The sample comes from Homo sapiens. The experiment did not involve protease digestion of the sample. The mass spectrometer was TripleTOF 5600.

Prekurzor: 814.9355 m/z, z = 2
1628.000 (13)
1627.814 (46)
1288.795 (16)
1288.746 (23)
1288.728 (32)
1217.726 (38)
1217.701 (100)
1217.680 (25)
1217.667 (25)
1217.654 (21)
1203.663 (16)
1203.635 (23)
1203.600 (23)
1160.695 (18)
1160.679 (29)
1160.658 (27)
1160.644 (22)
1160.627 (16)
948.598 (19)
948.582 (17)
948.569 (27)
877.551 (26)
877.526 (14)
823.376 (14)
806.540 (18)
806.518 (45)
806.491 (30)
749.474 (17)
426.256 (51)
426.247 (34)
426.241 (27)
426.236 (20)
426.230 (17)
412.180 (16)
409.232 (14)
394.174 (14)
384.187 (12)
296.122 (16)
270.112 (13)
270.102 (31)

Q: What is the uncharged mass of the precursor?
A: It comes to 1627.856 Da, via (m/z − 1.00728) × 2.

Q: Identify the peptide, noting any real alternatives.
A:
1) GPDAAGPDAAGPLLPGRP (99%)

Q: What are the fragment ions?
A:
mz,ion
426.247,y(4)
749.474,y(7)
806.491,y(8)
877.526,y(9)
948.569,y(10)
1160.644,y(12)
1217.667,y(13)
1288.728,y(14)
270.112,b(3)
412.180,b(5)
823.376,b(10)
1203.600,b(14)
394.174,b(5)-H2O
384.187,a(5)